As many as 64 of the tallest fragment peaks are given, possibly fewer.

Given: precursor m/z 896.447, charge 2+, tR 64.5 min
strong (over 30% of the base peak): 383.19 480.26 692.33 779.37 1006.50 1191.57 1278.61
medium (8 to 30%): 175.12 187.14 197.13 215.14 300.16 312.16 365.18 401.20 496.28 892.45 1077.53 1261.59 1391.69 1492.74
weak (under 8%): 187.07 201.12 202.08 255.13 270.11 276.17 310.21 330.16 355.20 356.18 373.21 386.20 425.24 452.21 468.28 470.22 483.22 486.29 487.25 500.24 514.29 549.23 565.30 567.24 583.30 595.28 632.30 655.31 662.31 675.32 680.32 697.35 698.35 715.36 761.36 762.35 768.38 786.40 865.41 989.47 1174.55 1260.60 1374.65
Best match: ADLTISNANISPDGFTR - 99%
Modifications: none
Cleavages seen: 14 of 16
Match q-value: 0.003
Measured neutral mass: 1790.879 Da
Termini: one end was not made by the enzyme
Matched peaks:
175.12: y1
187.07: b2
187.14: int. LT-CO
197.13: int. LT-H2O
201.12: int. IS
202.08: int. SN
215.14: int. LT
270.11: int. PDG
276.17: y2
300.16: b3
312.16: int. DLT-H2O
330.16: int. DLT
373.21: a4
383.19: b4-H2O
386.20: int. ISNA
401.20: b4
480.26: y4
486.29: a5
496.28: b5-H2O
514.29: b5
583.30: b6-H2O
595.28: y5
675.32: y6-NH3
692.33: y6
697.35: b7-H2O
715.36: b7
761.36: y7-H2O
762.35: y7-NH3
768.38: b8-H2O
779.37: y7
786.40: b8
892.45: y8
989.47: y9-NH3
1006.50: y9
1077.53: y10
1174.55: y11-NH3
1191.57: y11
1260.60: y12-H2O
1261.59: y12-NH3
1278.61: y12
1374.65: y13-NH3
1391.69: y13
1492.74: y14

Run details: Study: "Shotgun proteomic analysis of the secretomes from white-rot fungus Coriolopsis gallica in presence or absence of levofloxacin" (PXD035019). Sampled organism(s): Coriolopsis gallica. Recorded for this sample: strain: CLBE55 (BRFM 3473); material: culture supernatant (secretome); medium: M7 medium with 300 µM CuSO4. Cleavage enzyme: trypsin. MS/MS acquired on Q Exactive HF.